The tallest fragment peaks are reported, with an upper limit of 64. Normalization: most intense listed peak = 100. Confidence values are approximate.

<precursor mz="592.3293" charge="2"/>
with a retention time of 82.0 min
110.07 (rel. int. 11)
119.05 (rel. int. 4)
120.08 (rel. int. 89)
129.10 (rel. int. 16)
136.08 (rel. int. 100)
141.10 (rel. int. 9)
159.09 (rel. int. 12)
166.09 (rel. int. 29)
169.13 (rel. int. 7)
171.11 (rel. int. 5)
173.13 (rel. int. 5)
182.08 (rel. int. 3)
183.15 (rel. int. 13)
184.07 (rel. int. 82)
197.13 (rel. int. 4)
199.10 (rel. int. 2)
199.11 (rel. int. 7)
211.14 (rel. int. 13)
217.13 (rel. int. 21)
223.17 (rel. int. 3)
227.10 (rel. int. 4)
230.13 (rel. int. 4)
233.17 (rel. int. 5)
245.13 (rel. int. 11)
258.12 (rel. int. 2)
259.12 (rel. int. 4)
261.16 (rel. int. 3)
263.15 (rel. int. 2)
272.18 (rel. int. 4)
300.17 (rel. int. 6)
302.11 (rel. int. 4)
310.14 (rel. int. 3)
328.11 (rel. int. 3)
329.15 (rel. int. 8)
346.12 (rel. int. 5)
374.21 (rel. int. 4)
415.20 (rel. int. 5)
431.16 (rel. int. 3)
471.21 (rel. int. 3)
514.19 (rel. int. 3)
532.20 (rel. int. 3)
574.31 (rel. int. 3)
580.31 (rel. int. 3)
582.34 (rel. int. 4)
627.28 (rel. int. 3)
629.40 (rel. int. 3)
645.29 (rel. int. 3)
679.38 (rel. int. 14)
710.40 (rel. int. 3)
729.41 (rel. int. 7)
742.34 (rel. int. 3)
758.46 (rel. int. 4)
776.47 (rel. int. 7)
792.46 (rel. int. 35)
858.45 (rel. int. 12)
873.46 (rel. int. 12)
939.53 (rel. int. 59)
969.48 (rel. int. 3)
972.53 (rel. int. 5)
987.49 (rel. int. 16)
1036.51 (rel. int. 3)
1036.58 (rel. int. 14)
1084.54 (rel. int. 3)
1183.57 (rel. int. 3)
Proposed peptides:
1. FPFLVRLEY, almost certain, 98%
Chemical formula: C60H86N12O13; Precursor error: +0.3 ppm; Cleavages seen: 6 of 8; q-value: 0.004; Source protein: cAMP-dependent protein kinase catalytic subunit beta (PRKACB, P22694); Protein positions: 101-109; Order not fixed by the main ion series: R6-E8
Annotated peaks: immonium F = 120.08, immonium Y = 136.08, y1 = 182.08, a2 = 217.13, internal FL-CO = 233.17, b2 = 245.13, internal FL = 261.16, y4 = 580.31, y5 = 679.38, y6 = 792.46, y7 = 939.53, y8 = 1036.58
Probably mixed in: TPEEFFRIF [z=2] - y1 = 166.09, b2 = 199.11, y4 = 582.34, y5 = 729.41, y6 = 858.45, y7 = 987.49, y8 = 1084.54

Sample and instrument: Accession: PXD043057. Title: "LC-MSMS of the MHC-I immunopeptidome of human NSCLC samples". Taxon: Homo sapiens. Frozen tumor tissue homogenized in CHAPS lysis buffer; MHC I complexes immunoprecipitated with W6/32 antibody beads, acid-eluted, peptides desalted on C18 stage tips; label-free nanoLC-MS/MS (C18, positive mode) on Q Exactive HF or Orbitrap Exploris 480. Proteolytic digestion was not part of the sample preparation.